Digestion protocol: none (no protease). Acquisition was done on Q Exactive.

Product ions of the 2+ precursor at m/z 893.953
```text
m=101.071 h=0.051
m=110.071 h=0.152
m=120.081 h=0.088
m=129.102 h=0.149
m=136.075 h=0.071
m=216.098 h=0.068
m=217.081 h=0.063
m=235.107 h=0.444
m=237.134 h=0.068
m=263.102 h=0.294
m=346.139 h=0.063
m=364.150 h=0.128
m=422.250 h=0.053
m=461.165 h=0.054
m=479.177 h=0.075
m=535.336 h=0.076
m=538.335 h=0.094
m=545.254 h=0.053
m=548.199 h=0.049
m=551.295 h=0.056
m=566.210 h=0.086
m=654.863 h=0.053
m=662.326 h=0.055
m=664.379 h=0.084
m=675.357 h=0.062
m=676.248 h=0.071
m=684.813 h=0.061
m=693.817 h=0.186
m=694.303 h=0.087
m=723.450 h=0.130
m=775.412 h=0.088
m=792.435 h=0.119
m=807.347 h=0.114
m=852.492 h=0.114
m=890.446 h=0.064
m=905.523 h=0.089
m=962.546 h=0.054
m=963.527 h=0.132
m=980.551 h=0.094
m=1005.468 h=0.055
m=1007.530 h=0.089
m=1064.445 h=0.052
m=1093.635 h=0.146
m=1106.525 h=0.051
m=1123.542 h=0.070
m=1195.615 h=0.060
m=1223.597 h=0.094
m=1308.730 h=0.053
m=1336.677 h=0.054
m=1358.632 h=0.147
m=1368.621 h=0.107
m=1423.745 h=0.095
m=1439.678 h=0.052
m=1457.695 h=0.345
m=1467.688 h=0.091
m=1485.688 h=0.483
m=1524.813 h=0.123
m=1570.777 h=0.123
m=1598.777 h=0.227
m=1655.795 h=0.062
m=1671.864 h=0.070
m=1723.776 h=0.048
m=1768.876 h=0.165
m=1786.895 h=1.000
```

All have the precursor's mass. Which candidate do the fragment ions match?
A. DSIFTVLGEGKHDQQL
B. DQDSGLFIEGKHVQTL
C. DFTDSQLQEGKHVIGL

C. Count of matched b and y ions: 2 for A, 3 for B and 20 for C.

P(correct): 0.99
Labelled peaks:
y5: 538.335
y7: 723.450
y8: 852.492
y9: 980.551
y10: 1093.635
y12: 1308.730
y12(2+): 654.863
y13: 1423.745
y14: 1524.813
y15: 1671.864
b2: 263.102
b3: 364.150
b4: 479.177
b5: 566.210
b7: 807.347
b9: 1064.445
b12(2+): 693.817
b13: 1485.688
b14: 1598.777
b15: 1655.795
y9-H2O: 962.546
y9-NH3: 963.527
b3-H2O: 346.139
b4-H2O: 461.165
b5-H2O: 548.199
b6-H2O: 676.248
b12-H2O: 1368.621
b12-H2O(2+): 684.813
b13-H2O: 1467.688
a2: 235.107
a13: 1457.695
a14: 1570.777
prec: 1786.895
int SQ: 216.098
int TD: 217.081
int HV: 237.134
int GKHV: 422.250
immonium Q: 101.071
immonium H: 110.071
immonium F: 120.081